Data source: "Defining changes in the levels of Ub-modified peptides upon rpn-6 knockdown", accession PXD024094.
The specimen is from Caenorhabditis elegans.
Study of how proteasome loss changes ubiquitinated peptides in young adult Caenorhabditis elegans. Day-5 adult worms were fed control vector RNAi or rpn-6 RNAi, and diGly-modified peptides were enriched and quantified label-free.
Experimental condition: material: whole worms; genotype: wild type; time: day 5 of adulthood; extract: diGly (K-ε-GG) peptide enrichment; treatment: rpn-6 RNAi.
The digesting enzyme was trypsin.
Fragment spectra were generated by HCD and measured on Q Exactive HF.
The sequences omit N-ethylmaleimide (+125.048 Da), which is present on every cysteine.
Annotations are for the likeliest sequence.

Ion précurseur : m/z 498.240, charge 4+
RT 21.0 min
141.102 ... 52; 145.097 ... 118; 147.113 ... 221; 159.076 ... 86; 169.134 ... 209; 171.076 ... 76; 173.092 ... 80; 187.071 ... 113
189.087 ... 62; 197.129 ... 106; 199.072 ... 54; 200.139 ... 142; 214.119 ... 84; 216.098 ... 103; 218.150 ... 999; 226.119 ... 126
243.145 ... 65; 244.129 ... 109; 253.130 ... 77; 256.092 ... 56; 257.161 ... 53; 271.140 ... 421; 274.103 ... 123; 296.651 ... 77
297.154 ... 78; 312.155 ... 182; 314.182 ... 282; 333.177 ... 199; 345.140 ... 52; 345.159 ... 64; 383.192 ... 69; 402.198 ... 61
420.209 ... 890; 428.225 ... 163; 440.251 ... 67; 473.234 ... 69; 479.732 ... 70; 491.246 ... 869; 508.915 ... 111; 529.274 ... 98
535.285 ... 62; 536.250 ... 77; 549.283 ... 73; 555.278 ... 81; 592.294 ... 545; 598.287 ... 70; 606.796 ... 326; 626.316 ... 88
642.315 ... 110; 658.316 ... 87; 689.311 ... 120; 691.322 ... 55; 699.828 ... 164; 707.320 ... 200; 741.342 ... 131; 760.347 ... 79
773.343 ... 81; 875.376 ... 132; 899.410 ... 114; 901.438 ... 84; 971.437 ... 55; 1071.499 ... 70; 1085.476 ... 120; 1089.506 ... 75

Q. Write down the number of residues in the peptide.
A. 18 residues long.

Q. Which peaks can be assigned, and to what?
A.
internal TA-CO: 145.097
y_1+: 147.113
internal AS: 159.076
internal PV-CO: 169.134
internal TA: 173.092
internal DA: 187.071
internal PV: 197.129
y_2-H2O+: 200.139
internal NT: 216.098
y_2+: 218.150
internal DK: 244.129
internal ASD-H2O: 256.092
internal ASD: 274.103
y_6++: 296.651
b_2-NH3+: 297.154
internal PVD: 312.155
b_2+: 314.182
y_3+: 333.177
internal NTE: 345.140
y_7-H2O++: 345.159
internal PVDA: 383.192
y_4-H2O+: 402.198
y_4+: 420.209
b_3+: 428.225
internal DKPV: 440.251
y_5-H2O+: 473.234
y_5+: 491.246
b_4+: 529.274
y_11-H2O++: 536.250
b_9++: 549.283
y_6+: 592.294
b_10-NH3++: 598.287
b_10++: 606.796
b_11++: 642.315
b_5+: 658.316
y_7-H2O+: 689.311
b_12-NH3++: 691.322
b_12++: 699.828
y_7+: 707.320
b_13-H2O++: 741.342
y_8-H2O+: 760.347
b_6+: 773.343
y_9-H2O+: 875.376
b_7+: 901.438
y_11-H2O+: 1071.499
y_11+: 1089.506

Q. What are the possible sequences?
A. AK(+114.04)NTEDKPVDADTASDAK (99%)